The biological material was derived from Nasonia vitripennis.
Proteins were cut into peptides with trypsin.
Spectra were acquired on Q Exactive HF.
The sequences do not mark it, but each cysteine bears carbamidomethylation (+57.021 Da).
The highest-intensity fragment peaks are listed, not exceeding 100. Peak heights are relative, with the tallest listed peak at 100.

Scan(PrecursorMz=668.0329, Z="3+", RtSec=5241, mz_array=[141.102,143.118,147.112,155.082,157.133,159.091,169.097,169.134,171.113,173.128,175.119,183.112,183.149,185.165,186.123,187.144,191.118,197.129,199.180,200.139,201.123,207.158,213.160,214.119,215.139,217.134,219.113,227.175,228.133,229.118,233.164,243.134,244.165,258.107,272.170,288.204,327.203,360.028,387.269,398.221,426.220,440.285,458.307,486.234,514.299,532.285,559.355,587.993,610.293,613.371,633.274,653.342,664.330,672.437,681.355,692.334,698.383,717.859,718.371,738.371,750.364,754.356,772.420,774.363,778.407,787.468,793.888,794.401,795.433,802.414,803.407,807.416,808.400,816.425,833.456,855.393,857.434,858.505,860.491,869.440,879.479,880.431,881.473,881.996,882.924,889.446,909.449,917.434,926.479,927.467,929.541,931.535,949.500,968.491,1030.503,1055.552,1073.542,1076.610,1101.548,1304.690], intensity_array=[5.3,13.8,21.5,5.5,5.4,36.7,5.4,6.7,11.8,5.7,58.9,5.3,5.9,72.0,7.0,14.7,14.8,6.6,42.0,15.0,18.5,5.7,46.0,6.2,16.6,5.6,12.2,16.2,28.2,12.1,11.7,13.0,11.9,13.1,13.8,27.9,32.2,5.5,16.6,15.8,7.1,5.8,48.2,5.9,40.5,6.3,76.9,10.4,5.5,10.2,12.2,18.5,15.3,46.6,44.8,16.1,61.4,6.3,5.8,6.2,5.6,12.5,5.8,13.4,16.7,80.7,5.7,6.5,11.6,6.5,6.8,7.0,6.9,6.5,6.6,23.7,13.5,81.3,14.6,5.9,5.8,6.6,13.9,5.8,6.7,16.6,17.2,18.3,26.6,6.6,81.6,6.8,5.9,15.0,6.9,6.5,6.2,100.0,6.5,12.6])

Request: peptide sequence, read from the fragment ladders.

Given a precursor m/z of 668.0329 and a charge of 3+, the neutral mass equals 2001.077 Da.

Here is the y series, read from the C-terminus and starting from water plus a proton (19.018):
y1 175.119: +156.101 = R
y2 288.204: +113.085 = L/I
y3 387.269: +99.065 = V
y4 458.307: +71.038 = A
y5 559.355: +101.048 = T
y6 672.437: +113.082 = L/I
y7 787.468: +115.031 = D
y8 858.505: +71.037 = A
y9 929.541: +71.036 = A
y10 1076.610: +147.069 = F
y12 1304.690: +228.080 = possibly M + P, or N + N
Between the last y ion and the whole peptide (MH+): 697.39 = an open gap

b series from the N-terminal end, starting value H+ (1.007):
b2 213.160: +212.153 = possibly L/I + V
b3 327.203: +114.043 = N
b4 440.285: +113.082 = L/I
b? 698.383: +258.098 = possibly E + E
b? 795.433: +97.050 = P
b? 926.479: +131.046 = M
b? 1073.542: +147.063 = F

Sequence with mass gaps: [gap 212.153]NL[gap 258.098]PMFAADLTAVLR. L = Leu or Ile.

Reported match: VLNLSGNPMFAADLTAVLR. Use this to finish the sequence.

- VL: calculated 212.152, observed 212.153
- SGN: calculated 258.096, observed 258.098
The whole peptide comes to 2001.072 Da, against 2001.077 measured.

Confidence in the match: confident
Interpreted peaks: 143.12 (internal AV-CO), 171.11 (internal AV), 173.13 (internal LS-CO), 175.12 (y1), 183.11 (internal LS-H2O), 185.17 (a2), 187.14 (internal LT-CO), 191.12 (internal FA-CO), 197.13 (internal LT-H2O), 200.14 (internal LN-CO), 201.12 (internal LS), 213.16 (b2), 215.14 (internal LT), 219.11 (internal FA), 228.13 (internal LN), 229.12 (internal DL), 258.11 (internal AAD), 288.20 (y2), 327.20 (b3), 387.27 (y3), 440.29 (b4), 458.31 (y4), 559.36 (y5), 633.27 (internal PMFAAD), 672.44 (y6), 681.36 (b7-NH3), 698.38 (b7), 778.41 (b8-NH3), 787.47 (y7), 795.43 (b8), 858.51 (y8), 909.45 (b9-NH3), 926.48 (b9), 929.54 (y9), 1073.54 (b10), 1076.61 (y10), 1304.69 (y12)